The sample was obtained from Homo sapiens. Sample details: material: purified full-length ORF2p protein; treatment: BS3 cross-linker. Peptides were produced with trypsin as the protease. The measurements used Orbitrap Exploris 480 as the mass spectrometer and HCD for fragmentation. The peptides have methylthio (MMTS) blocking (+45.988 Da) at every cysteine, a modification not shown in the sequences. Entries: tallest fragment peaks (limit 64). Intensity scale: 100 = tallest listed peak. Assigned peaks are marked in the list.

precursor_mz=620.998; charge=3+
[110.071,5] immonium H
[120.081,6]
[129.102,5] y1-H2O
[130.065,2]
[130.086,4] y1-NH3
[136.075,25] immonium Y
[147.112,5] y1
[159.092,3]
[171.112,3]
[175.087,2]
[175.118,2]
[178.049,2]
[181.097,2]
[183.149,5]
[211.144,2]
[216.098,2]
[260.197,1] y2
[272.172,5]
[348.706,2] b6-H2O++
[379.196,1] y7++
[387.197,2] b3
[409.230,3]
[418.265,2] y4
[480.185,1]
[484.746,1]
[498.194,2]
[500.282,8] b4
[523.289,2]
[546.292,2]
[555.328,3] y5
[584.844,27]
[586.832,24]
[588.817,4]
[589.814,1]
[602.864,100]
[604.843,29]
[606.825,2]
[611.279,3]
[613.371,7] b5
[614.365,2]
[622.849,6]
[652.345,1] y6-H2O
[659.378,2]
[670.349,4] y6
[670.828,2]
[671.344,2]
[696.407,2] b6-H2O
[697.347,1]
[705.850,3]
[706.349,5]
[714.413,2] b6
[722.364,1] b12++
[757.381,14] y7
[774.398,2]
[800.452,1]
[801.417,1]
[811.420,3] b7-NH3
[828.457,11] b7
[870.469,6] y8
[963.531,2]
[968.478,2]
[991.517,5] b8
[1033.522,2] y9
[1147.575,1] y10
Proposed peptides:
1. RTEIITNYLSDHSAIK 99%
Modified residues: none; Elemental formula: C81H133N23O27; Cleavages seen: 12 of 15; Organism: Homo sapiens; Measured neutral mass: 1859.972 Da; Stretches of unproven order: R1-E3, S13-A14